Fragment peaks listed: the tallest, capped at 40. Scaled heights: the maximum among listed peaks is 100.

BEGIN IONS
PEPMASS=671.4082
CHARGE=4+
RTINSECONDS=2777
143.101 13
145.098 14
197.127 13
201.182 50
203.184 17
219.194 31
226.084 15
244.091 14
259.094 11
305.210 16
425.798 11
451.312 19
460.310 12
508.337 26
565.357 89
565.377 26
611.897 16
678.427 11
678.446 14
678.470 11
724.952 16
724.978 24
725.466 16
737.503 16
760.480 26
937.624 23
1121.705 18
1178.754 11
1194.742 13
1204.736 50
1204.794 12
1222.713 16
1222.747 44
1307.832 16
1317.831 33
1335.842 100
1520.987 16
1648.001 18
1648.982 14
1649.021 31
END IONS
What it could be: {"[iTRAQ8plex]-K[iTRAQ8plex]LSPSTLLAELNEIGGK[iTRAQ8plex]": "99%"}
Mods: an iTRAQ 8-plex tag on the N-terminus, an iTRAQ 8-plex tag on K1 and an iTRAQ 8-plex tag on K17
Calculated monoisotopic mass: 2681.6095 Da
Explained intensity: 60%
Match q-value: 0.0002
Annotation: 451.312 y1, 508.337 y2, 565.357 y3, 678.446 y4, 737.503 b1, 425.798 b2(2+), 937.624 b3, 1121.705 b5, 1222.747 b6, 1335.842 b7, 724.978 b8(2+), 760.480 b9(2+), 1649.021 b10, 460.310 b3-H2O(2+), 1204.736 b6-H2O, 1317.831 b7-H2O, 244.091 NE internal, 305.210 intact tag

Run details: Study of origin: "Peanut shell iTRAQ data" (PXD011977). organism=Arachis hypogaea. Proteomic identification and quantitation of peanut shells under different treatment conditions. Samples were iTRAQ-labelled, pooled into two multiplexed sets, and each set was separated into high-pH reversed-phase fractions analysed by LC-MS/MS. Sample details: run type: fraction series; material: shell; extract: high-pH reversed-phase peptide fraction; itraq channels: mixed treatment conditions. Proteins were digested with trypsin. Instrument of acquisition: TripleTOF 5600.